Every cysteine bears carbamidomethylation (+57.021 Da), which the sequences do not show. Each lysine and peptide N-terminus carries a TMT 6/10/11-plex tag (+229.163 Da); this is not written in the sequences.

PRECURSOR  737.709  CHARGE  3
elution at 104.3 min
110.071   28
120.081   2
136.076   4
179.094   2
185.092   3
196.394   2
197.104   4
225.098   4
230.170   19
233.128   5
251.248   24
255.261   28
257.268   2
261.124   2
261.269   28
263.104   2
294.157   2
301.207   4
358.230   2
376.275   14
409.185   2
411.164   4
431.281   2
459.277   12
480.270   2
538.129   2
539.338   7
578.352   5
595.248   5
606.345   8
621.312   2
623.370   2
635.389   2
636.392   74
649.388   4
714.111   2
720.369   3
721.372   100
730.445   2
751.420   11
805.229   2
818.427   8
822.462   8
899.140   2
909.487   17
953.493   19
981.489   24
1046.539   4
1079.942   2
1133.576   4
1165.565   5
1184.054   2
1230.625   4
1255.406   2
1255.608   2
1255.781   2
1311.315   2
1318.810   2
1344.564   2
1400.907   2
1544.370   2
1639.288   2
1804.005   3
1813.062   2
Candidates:
#1 AGTFDPYPSHSADPYK (99%)
Mods: only the fixed ones
Monoisotopic mass: 2210.1050 Da
Share of listed intensity explained: 75%
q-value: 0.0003
Residues the ladder does not order: none
Identified fragments:
376.275: y1
539.338: y2
636.392: y3
751.420: y4
822.462: y5
909.487: y6
1046.539: y7
1133.576: y8
1230.625: y9
301.207: b1
358.230: b2
459.277: b3
606.345: b4
721.372: b5
818.427: b6
981.489: b7
1165.565: b9
431.281: a3
578.352: a4
953.493: a7
185.092: internal-PS
197.104: internal-SH-CO
225.098: internal-SH
233.128: internal-PY-CO
261.124: internal-PY
263.104: internal-FD
409.185: internal-PSHS
411.164: internal-HSAD
595.248: internal-PSHSAD
110.071: Imm-H
120.081: Imm-F
136.076: Imm-Y
230.170: cleaved tag

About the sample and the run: The sample originates from Mytilus galloprovincialis. Gill proteins extracted in urea/thiourea/CHAPS, pooled (4 gills), acetone-precipitated, reduced, alkylated, trypsin-digested, TMT6plex-labelled, high-pH reversed-phase fractionated (8 fractions); nanoLC-MS/MS on an LTQ Orbitrap Elite. Sample conditions: run type: fraction series; material: gills; mixed conditions: control, solvent control (acetone) and TDCPP 10 µg/L at 7 and 28 days; extract: high pH reversed-phase peptide fraction; fraction: fraction 6. The protease used was trypsin. Data were collected on LTQ Orbitrap Elite.